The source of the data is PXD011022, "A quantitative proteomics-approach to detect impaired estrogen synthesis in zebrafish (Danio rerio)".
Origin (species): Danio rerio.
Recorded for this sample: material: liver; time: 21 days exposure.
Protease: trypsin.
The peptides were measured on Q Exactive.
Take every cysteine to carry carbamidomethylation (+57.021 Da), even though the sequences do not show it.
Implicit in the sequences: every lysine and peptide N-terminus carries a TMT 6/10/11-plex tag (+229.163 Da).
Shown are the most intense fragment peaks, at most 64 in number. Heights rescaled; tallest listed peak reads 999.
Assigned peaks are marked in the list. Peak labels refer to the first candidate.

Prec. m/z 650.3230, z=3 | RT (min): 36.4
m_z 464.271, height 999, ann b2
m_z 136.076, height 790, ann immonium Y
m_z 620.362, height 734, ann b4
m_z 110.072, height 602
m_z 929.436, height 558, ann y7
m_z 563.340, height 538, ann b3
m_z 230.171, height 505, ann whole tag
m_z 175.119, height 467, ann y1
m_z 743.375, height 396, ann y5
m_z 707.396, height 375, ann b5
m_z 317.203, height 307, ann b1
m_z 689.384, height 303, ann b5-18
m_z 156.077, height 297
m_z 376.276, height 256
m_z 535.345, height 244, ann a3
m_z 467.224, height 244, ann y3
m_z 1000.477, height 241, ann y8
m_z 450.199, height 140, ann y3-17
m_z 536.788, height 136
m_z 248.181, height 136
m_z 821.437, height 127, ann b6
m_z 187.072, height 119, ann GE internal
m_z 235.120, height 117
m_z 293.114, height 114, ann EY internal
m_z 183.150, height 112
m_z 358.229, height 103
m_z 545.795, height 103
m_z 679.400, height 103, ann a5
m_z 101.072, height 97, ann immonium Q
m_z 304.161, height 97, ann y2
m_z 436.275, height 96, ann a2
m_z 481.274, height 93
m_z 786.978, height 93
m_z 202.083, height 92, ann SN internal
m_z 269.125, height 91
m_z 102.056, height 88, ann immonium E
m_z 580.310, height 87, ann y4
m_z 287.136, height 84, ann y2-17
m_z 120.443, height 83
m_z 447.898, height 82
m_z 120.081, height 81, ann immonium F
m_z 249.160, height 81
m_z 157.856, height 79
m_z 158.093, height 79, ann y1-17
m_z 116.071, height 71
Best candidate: SFVGSNQAGEYIYER
Assignment confidence: 0.99
Next best: nothing close
Monoisotopic mass: 1947.9529 Da
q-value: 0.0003
Protein match: Methylmalonate-semialdehyde/malonate-semialdehyde dehydrogenase [acylating], mitochondrial (aldh6a1, Q6DHT4)
Residues: 248-262
Specificity: one end was not made by the enzyme